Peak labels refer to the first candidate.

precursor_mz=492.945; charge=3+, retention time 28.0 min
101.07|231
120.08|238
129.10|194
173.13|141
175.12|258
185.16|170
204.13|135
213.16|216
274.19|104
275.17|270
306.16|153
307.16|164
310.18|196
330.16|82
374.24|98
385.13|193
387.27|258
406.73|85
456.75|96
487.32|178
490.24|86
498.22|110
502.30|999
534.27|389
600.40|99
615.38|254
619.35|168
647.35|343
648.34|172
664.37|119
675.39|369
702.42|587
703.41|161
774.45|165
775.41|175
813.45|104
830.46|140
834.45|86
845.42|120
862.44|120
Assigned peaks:
* 175.12 = y(1) +R
* 274.19 = y(2) +V
* 387.27 = y(3) +I
* 502.30 = y(4) +D
* 615.38 = y(5) +L
* 702.42 = y(6) +S
* 830.46 = y(7) +Q
* 534.27 = b(4)
* 647.35 = b(5) +L
* 775.41 = b(6) +Q
* 862.44 = b(7) +S
* 813.45 = y(7)-NH3
* 406.73 = y(7)-H2O 2+
* 845.42 = b(7)-NH3
* 619.35 = a(5)
* 834.45 = a(7)
* 185.16 = internal-IV-CO
* 213.16 = internal-IV
* 101.07 = immonium Q
* 120.08 = immonium F
Likeliest peptide: FRETLQSLDIVR
Confidence: firm, 99%
Next best: none in contention
Mods: none | Bond coverage: 8 of 11 | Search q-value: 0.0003 | From protein: NADH-quinone oxidoreductase subunit D (C3Y92_19015, A0A4P6HQX4) | Precursor neutral mass: 1475.813 Da

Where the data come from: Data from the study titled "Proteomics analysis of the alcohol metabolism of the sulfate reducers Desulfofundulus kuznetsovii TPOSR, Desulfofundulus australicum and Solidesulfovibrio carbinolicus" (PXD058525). The sample: material: cells; genotype: wild type; treatment: electron donor: methanol; dose: 20 mM; medium: sulfate basal medium with cobalt and vitamin B12; time: mid-exponential phase. Digest: trypsin. Acquisition: HCD on Orbitrap Exploris 480.